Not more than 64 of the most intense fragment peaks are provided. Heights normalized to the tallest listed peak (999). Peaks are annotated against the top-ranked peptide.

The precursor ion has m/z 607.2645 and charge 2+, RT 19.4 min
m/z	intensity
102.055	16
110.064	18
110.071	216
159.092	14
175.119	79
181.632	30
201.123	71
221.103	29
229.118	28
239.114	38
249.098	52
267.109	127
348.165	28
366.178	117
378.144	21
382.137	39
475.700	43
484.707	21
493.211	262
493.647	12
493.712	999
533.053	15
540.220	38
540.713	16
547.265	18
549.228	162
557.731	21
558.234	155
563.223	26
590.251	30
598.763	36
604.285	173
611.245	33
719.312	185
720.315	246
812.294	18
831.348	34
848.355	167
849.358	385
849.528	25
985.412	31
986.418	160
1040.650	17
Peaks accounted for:
102.055	Imm-E
110.071	Imm-H
159.092	Imm-W
175.119	y1
201.123	a2
229.118	b2
348.165	b3-H2O
366.178	b3
382.137	int HED
493.211	y8 2+
547.265	y4
557.731	y9 2+
604.285	y5
719.312	y6
848.355	y7
985.412	y8
Best match: VEHEDGGWER 99%
Calculated monoisotopic mass: 1212.5160 Da
Precursor error: -1.2 ppm
Matched intensity: 34%
Bonds covered: 7 of 9
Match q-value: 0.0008
Neutral mass: 1212.514 Da
Termini: one end was not made by the enzyme
Order not fixed by the main ion series: G7-E9

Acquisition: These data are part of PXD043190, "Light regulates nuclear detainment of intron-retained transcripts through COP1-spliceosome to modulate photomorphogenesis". The origin of the sample is Arabidopsis thaliana. Conditions of this sample: genotype: DCS1 overexpression (YFP tag); treatment: immunoprecipitation bait DCS1 (YFP tag). Digestion of the proteins employed trypsin. Instrument = Orbitrap Fusion; fragmentation = HCD.